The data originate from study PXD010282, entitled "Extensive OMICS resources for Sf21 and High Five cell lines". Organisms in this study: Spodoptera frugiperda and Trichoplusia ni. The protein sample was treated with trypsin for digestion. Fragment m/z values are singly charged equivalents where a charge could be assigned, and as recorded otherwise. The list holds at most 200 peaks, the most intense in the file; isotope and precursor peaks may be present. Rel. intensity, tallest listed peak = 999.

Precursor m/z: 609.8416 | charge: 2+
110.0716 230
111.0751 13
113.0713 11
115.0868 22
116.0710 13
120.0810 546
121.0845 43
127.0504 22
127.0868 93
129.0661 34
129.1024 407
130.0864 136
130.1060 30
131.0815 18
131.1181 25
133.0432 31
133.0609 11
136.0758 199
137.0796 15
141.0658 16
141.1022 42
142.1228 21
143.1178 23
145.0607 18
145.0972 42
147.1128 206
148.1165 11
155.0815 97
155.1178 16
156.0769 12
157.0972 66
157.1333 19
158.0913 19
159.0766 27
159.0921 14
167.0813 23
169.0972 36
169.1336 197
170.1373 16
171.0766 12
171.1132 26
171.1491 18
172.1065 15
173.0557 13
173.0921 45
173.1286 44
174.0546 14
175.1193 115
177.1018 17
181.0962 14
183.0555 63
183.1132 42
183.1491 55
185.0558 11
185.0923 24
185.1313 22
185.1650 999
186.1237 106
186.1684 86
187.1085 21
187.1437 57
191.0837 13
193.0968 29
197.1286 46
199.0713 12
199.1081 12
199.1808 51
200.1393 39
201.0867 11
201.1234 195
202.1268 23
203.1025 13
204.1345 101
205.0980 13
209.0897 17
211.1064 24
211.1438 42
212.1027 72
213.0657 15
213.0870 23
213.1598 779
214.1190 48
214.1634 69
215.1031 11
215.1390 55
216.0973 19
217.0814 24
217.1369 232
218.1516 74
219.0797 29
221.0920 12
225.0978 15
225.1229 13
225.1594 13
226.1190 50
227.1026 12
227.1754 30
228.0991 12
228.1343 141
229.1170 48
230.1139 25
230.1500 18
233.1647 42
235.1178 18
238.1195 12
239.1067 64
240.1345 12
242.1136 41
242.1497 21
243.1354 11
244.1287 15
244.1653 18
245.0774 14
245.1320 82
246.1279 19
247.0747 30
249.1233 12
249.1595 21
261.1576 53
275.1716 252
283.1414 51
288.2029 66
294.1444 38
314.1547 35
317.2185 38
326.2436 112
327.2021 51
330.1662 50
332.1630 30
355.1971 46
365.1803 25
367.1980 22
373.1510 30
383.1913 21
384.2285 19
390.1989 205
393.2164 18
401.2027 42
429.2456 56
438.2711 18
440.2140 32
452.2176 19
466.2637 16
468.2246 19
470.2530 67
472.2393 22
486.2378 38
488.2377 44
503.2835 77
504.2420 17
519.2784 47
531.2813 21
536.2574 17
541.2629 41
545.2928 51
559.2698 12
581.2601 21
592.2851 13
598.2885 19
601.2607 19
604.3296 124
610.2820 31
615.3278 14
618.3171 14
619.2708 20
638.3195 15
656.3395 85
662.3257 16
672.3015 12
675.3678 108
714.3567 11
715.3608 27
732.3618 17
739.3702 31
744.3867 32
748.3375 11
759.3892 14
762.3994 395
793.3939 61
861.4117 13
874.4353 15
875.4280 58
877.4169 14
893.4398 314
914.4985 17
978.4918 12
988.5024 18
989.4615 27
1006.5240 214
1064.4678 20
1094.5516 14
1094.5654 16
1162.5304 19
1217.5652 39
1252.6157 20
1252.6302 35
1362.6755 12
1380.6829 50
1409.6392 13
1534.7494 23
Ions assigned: 147.1128 [y1], 204.1345 [y2], 275.1716 [y3], 390.1989 [y4], 503.2835 [y5], 604.3296 [y6], 675.3678 [y7], 762.3994 [y8], 893.4398 [y9], 1006.5240 [y10], 213.1598 [b2], 326.2436 [b3], 129.1024 [y1-H2O], 130.0864 [y1-NH3], 186.1237 [y2-H2O], 187.1085 [y2-NH3], 744.3867 [y8-H2O], 875.4280 [y9-H2O], 185.1650 [a2], 129.0661 [internal AG], 131.0815 [internal SA-CO], 141.0658 [internal SA-H2O], 145.0972 [internal AT-CO], 155.0815 [internal AT-H2O], 159.0766 [internal SA], 173.0921 [internal AT], 187.1437 [internal TL-CO], 191.0837 [internal MS-CO], 197.1286 [internal TL-H2O], 201.1234 [internal LD-CO], 215.1390 [internal TL], 217.1369 [internal IM-CO], 219.0797 [internal MS], 229.1170 [internal LD], 245.1320 [internal IM], 314.1547 [internal IMS-H2O], 330.1662 [internal TLD], 332.1630 [internal IMS], 401.2027 [internal ATLD], 130.1060 [y1-H2O isotope], 148.1165 [y1 isotope], 186.1684 [a2 isotope], 202.1268 [internal LD-CO isotope], 214.1634 [b2 isotope]
Proposed sequence: LVIMSATLDAGK
How sure: 0.99
Other contenders: none in contention
Chemical formula: C53H95N13O17S | Calculated monoisotopic mass: 1217.6690 Da | Matched intensity: 53% | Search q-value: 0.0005 | Observed mass: 1217.669 Da | Residues whose order the peaks leave open: L1-V2